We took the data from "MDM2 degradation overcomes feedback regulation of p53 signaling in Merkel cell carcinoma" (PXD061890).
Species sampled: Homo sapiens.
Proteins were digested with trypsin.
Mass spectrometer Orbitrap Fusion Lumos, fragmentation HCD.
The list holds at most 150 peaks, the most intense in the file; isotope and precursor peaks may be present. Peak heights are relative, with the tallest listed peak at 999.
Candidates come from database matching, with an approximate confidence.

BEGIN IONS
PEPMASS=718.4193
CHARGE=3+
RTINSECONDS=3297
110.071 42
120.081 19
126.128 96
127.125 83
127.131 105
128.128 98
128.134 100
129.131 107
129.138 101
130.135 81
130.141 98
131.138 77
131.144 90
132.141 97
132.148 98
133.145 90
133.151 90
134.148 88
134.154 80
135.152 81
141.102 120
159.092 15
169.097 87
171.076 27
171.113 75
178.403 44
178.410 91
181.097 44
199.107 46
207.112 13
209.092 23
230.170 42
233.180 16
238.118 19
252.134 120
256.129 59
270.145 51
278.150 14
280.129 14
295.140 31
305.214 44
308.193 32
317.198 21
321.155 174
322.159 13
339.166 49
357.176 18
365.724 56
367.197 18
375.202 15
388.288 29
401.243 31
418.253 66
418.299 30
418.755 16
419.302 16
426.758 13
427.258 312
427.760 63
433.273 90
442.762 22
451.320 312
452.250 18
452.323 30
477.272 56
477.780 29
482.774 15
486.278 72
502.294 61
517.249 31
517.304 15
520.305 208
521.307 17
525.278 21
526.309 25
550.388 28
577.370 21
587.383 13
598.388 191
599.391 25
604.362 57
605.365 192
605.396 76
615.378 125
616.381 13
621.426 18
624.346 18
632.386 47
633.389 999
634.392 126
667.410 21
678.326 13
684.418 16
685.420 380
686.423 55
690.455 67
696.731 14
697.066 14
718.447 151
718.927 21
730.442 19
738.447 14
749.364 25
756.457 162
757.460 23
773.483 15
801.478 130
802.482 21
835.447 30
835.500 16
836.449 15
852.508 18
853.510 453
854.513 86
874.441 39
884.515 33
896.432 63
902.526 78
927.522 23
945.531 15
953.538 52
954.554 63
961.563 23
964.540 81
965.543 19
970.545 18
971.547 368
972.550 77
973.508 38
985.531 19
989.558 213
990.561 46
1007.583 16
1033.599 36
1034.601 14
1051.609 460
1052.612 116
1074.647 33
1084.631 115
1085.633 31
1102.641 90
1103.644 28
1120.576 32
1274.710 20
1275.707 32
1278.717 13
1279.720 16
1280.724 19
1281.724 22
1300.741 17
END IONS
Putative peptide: (+304.21)-QSLPATSIPTPASFK(+304.21)
Match confidence: 0.99
Modified residues: a TMTpro tag on the N-terminus and a TMTpro tag on K15
Molecular formula: C86[13C]14H163N19[15N]4O28
Monoisotopic mass: 2152.2389 Da
Error: -1.3 ppm
Share of listed intensity explained: 78%
Bond coverage: 14 of 14
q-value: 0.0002
Ion assignments: {"451.320": "y1+", "598.388": "y2+", "685.420": "y3+", "756.457": "y4+", "853.510": "y5+", "427.258": "y5++", "954.554": "y6+", "477.780": "y6++", "1051.609": "y7+", "526.309": "y7++", "433.273": "b1+", "520.305": "b2+", "633.389": "b3+", "730.442": "b4+", "801.478": "b5+", "902.526": "b6+", "989.558": "b7+", "1102.641": "b8+", "1300.741": "b10+", "667.410": "y3-H2O+", "738.447": "y4-H2O+", "835.500": "y5-H2O+", "418.253": "y5-H2O++", "1033.599": "y7-H2O+", "517.304": "y7-H2O++", "502.294": "b2-H2O+", "615.378": "b3-H2O+", "884.515": "b6-H2O+", "971.547": "b7-H2O+", "1084.631": "b8-H2O+", "605.396": "a3+", "773.483": "a5+", "961.563": "a7+", "1074.647": "a8+", "141.102": "internal-PA-CO", "169.097": "internal-PA", "171.113": "internal-PT-CO", "181.097": "internal-PT-H2O", "199.107": "internal-PT", "238.118": "internal-PAS-H2O", "252.134": "internal-PAT-H2O", "256.129": "internal-PAS", "270.145": "internal-PAT", "357.176": "internal-PATS", "367.197": "internal-PTPA", "120.081": "imm(F)", "305.214": "tag ion", "126.128": "reporter ion", "127.125": "reporter ion", "127.131": "reporter ion", "128.128": "reporter ion", "128.134": "reporter ion", "129.131": "reporter ion", "129.138": "reporter ion", "130.135": "reporter ion", "130.141": "reporter ion", "131.138": "reporter ion", "131.144": "reporter ion", "132.141": "reporter ion", "132.148": "reporter ion", "133.145": "reporter ion", "133.151": "reporter ion", "134.148": "reporter ion", "134.154": "reporter ion", "135.152": "reporter ion", "418.755": "y5-H2O++ isotope", "427.760": "y5++ isotope", "452.323": "y1+ isotope", "521.307": "b2+ isotope", "599.391": "y2+ isotope", "616.381": "b3-H2O+ isotope", "634.392": "b3+ isotope", "686.423": "y3+ isotope", "757.460": "y4+ isotope", "802.482": "b5+ isotope", "854.513": "y5+ isotope", "972.550": "b7-H2O+ isotope", "990.561": "b7+ isotope", "1034.601": "y7-H2O+ isotope", "1052.612": "y7+ isotope", "1085.633": "b8-H2O+ isotope", "1103.644": "b8+ isotope"}